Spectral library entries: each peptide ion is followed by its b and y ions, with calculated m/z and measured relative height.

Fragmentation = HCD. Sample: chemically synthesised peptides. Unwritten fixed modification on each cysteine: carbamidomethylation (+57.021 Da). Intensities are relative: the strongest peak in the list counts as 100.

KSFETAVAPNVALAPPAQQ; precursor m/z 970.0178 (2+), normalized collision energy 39
147.076,28 <y(1)>
275.135,7 <y(2)>
346.172,4 <y(3)>
443.225,25 <y(4)>
492.245,3 <b(4)>
540.278,100 <y(5)>
572.803,2 <b(11)^2+>
664.330,5 <b(6)>
763.398,7 <b(7)>
834.436,13 <b(8)>
1045.531,6 <b(10)>

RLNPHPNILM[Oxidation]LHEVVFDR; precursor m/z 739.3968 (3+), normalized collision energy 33
175.119,65 <y(1)>
309.677,13 <b(5)^2+>
358.204,4 <b(6)^2+>
384.235,18 <b(3)>
415.225,100 <b(7)^2+>
437.214,13 <y(3)>
451.230,27 <y(7)^2+>
471.767,67 <b(8)^2+>
481.288,7 <b(4)>
507.772,9 <y(8)^2+>
528.309,33 <b(9)^2+>
536.283,15 <y(4)>
581.290,5 <y(9)^2+>
601.827,42 <b(10)^2+>
618.347,100 <b(5)>
635.351,38 <y(5)>
637.832,5 <y(10)^2+>
658.369,14 <b(11)^2+>
694.374,4 <y(11)^2+>
726.898,5 <b(12)^2+>
764.394,61 <y(6)>
791.420,15 <b(13)^2+>
799.922,12 <y(13)^2+>
829.443,6 <b(7)>
840.954,4 <b(14)^2+>
890.488,4 <b(15)^2+>
901.453,62 <y(7)>
942.527,4 <b(8)>
1014.537,27 <y(8)>
1021.536,5 <b(17)^2+>
1055.611,8 <b(9)>
1161.572,13 <y(9)>
1202.646,6 <b(10)>
1274.656,6 <y(10)>
1315.730,6 <b(11)>

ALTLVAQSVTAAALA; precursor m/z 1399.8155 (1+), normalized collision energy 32
286.176,53 <b(3)>
399.260,70 <b(4)>
498.329,100 <b(5)>
569.366,63 <b(6)>
784.456,38 <b(8)>

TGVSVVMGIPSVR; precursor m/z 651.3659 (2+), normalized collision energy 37
159.076,24 <b(2)>
175.119,20 <y(1)>
258.145,19 <b(3)>
274.187,2 <y(2)>
345.177,14 <b(4)>
361.219,2 <y(3)>
444.245,8 <b(5)>
458.272,57 <y(4)>
543.314,2 <b(6)>
571.356,9 <y(5)>
628.378,75 <y(6)>
731.376,1 <b(8)>
759.418,88 <y(7)>
858.487,100 <y(8)>
957.555,22 <y(9)>
1044.587,46 <y(10)>
1143.655,1 <y(11)>
1200.677,1 <y(12)>

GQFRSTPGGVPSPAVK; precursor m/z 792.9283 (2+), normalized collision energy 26
147.113,20 <y(1)>
246.181,13 <y(2)>
414.271,43 <y(4)>
489.257,3 <b(4)>
598.356,70 <y(6)>
670.341,25 <b(14)^2+>
677.337,16 <b(6)>
719.875,30 <b(15)^2+>
888.432,5 <b(9)>
908.520,13 <y(10)>
987.501,100 <b(10)>
1171.585,35 <b(12)>
1339.675,14 <b(14)>
1438.744,16 <b(15)>

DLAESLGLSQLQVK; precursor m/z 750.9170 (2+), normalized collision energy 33
147.113,33 <y(1)>
229.118,94 <b(2)>
246.181,21 <y(2)>
300.155,57 <b(3)>
374.240,19 <y(3)>
429.198,18 <b(4)>
487.324,23 <y(4)>
516.230,10 <b(5)>
615.382,13 <y(5)>
629.314,7 <b(6)>
686.336,7 <b(7)>
702.414,50 <y(6)>
815.499,19 <y(7)>
872.520,100 <y(8)>
985.604,25 <y(9)>
1072.636,41 <y(10)>
1201.679,19 <y(11)>
1272.716,12 <y(12)>

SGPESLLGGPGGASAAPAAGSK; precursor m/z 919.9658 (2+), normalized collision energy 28
147.113,4 <y(1)>
234.145,5 <y(2)>
291.166,12 <y(3)>
362.203,8 <y(4)>
371.156,8 <b(4)>
458.188,8 <b(5)>
530.293,79 <y(6)>
571.272,17 <b(6)>
601.330,19 <y(7)>
672.367,6 <y(8)>
684.356,16 <b(7)>
741.378,11 <b(8)>
759.400,11 <y(9)>
798.399,11 <b(9)>
830.437,10 <y(10)>
847.939,12 <y(20)^2+>
887.458,10 <y(11)>
1041.532,56 <y(13)>
1080.532,12 <b(13)>
1098.554,50 <y(14)>
1155.575,100 <y(15)>
1268.659,47 <y(16)>
1381.743,8 <y(17)>
1468.775,6 <y(18)>